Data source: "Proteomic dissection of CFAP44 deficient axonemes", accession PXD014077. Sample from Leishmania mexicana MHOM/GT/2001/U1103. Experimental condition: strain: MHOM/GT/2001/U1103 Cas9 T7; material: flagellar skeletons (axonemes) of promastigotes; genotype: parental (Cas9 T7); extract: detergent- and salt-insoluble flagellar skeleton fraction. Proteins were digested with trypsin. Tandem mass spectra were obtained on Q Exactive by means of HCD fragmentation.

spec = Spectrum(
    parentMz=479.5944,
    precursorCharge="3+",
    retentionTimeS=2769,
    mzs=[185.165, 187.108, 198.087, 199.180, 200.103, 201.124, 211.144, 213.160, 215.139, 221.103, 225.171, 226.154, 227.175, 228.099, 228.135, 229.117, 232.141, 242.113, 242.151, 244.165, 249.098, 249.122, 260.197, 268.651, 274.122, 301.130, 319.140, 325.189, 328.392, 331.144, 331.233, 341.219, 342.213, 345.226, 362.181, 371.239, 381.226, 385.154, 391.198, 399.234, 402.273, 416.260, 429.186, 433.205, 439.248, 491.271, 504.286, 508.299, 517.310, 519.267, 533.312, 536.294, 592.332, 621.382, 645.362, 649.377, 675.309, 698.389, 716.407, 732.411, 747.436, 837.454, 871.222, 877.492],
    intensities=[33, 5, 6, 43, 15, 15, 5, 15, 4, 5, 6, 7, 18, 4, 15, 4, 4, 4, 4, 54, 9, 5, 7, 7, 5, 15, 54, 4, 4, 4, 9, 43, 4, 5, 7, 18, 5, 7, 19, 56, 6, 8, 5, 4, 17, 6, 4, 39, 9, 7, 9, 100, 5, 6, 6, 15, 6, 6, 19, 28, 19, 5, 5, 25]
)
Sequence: RLEHLLDLQHY
How sure: 99%
Other contenders: n/a
Modified residues: none
Elemental formula: C65H101N19O18
Theoretical neutral mass: 1435.7572 Da
Error: +2.9 ppm
Backbone bonds with an ion: 6 of 10
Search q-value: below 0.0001
Protein: DUF6787 domain-containing protein (LMXM_19_0490, E9AS01)
Residues: 277-287
Precursor neutral mass: 1435.761 Da
Peak labels:
268.651 → b4^2
301.130 → y2-H2O
319.140 → y2
325.189 → b5^2
371.239 → a3
381.226 → b3-H2O
399.234 → b3
429.186 → y3-H2O
439.248 → b7^2
508.299 → a4
519.267 → b4-NH3
536.294 → b4
621.382 → a5
649.377 → b5
675.309 → y5
877.492 → b7